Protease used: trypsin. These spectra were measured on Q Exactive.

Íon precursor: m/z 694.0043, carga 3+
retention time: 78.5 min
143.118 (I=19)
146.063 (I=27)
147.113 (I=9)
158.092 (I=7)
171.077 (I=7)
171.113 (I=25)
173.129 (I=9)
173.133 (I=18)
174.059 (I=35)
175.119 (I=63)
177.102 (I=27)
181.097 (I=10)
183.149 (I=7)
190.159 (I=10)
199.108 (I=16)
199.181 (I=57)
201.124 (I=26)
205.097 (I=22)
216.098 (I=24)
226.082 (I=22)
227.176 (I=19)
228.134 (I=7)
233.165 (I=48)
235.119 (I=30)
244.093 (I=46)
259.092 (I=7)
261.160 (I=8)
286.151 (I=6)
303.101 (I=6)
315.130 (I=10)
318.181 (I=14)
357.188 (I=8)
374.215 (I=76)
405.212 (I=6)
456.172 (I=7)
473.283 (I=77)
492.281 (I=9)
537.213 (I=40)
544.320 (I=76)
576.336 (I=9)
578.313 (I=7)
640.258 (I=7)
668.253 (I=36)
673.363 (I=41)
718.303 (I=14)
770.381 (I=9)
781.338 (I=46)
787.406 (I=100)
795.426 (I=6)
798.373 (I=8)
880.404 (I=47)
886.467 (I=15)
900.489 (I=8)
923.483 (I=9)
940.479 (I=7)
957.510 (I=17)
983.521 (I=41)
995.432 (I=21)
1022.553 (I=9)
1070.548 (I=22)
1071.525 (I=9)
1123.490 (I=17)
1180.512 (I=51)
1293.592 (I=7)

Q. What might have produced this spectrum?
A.
* [+42.0106]-MEPHMLVDQGLNEAVAQR: firm, 99%

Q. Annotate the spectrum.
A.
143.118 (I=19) internal-GL-CO
146.063 (I=27) a1+
147.113 (I=9) ?
158.092 (I=7) y1-NH3+
171.077 (I=7) ?
171.113 (I=25) internal-GL
173.129 (I=9) ?
173.133 (I=18) ?
174.059 (I=35) b1+
175.119 (I=63) y1+
177.102 (I=27) ?
181.097 (I=10) ?
183.149 (I=7) ?
190.159 (I=10) ?
199.108 (I=16) ?
199.181 (I=57) ?
201.124 (I=26) ?
205.097 (I=22) ?
216.098 (I=24) internal-DQ-CO
226.082 (I=22) ?
227.176 (I=19) ?
228.134 (I=7) internal-LN
233.165 (I=48) ?
235.119 (I=30) internal-PH
244.093 (I=46) internal-DQ
259.092 (I=7) ?
261.160 (I=8) ?
286.151 (I=6) y2-NH3+
303.101 (I=6) b2+
315.130 (I=10) internal-NEA
318.181 (I=14) ?
357.188 (I=8) y3-NH3+
374.215 (I=76) y3+
405.212 (I=6) ?
456.172 (I=7) ?
473.283 (I=77) y4+
492.281 (I=9) ?
537.213 (I=40) b4+
544.320 (I=76) y5+
576.336 (I=9) ?
578.313 (I=7) internal-PHMLV
640.258 (I=7) a5+
668.253 (I=36) b5+
673.363 (I=41) y6+
718.303 (I=14) ?
770.381 (I=9) y7-NH3+
781.338 (I=46) b6+
787.406 (I=100) y7+
795.426 (I=6) ?
798.373 (I=8) ?
880.404 (I=47) b7+
886.467 (I=15) ?
900.489 (I=8) y8+
923.483 (I=9) ?
940.479 (I=7) y9-NH3+
957.510 (I=17) y9+
983.521 (I=41) ?
995.432 (I=21) b8+
1022.553 (I=9) ?
1070.548 (I=22) ?
1071.525 (I=9) ?
1123.490 (I=17) b9+
1180.512 (I=51) b10+
1293.592 (I=7) b11+

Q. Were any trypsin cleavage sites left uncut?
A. Zero.